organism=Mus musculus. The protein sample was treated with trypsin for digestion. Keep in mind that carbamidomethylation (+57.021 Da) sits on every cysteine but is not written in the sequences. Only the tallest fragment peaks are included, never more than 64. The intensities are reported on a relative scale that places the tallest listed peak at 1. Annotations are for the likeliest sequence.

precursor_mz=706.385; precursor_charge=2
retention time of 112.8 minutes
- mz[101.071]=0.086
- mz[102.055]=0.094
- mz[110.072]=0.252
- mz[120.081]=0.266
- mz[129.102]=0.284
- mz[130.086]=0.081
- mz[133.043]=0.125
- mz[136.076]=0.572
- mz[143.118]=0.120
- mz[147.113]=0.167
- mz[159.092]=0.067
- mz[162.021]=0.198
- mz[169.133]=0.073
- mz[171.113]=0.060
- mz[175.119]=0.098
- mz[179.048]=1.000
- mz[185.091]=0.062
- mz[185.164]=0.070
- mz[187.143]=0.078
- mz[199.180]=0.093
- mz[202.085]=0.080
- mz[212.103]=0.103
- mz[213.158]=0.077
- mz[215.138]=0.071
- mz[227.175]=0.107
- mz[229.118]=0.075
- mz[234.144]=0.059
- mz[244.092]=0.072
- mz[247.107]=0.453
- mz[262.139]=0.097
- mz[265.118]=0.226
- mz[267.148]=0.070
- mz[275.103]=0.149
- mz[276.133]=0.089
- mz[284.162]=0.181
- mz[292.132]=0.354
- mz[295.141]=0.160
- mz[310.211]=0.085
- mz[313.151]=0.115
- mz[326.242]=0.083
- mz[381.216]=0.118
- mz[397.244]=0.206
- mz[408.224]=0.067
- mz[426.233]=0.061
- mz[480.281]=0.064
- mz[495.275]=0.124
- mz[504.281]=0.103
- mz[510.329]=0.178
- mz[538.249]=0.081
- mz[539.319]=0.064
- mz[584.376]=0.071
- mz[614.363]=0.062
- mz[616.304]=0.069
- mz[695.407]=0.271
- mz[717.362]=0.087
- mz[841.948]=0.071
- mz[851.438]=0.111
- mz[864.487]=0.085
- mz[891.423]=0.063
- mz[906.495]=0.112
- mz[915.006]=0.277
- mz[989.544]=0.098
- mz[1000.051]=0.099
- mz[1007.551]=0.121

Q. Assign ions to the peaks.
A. {"Imm-Q": 101.07, "Imm-C(cam)": 133.04, "y1": 179.05, "b2": 185.09, "b3": 284.16, "y2": 292.13, "internal-PNT-H2O": 295.14, "internal-PVL": 310.21, "internal-PNT": 313.15, "internal-VLL": 326.24, "b4": 397.24, "internal-PNTL": 426.23, "b5": 510.33, "internal-PNTLI": 539.32, "b7": 695.41, "y6": 717.36, "b9": 906.50, "b10-H2O": 989.54, "b10": 1007.55}

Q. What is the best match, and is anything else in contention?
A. SPVLLGQPNTLIC - 0.99

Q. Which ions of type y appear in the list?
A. y1, y2 and y6.

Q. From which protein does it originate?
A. H-2 class II histocompatibility antigen, A-B alpha chain (H2-Aa, P14434), residues 122 to 134; the same sequence is also encoded elsewhere (other genes: 1).

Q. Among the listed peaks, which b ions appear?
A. b2, b3, b4, b5, b7, b9 and b10.

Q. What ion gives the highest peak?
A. Ion y1 is the peak at m/z 179.048: the last residue (C), charge 1+.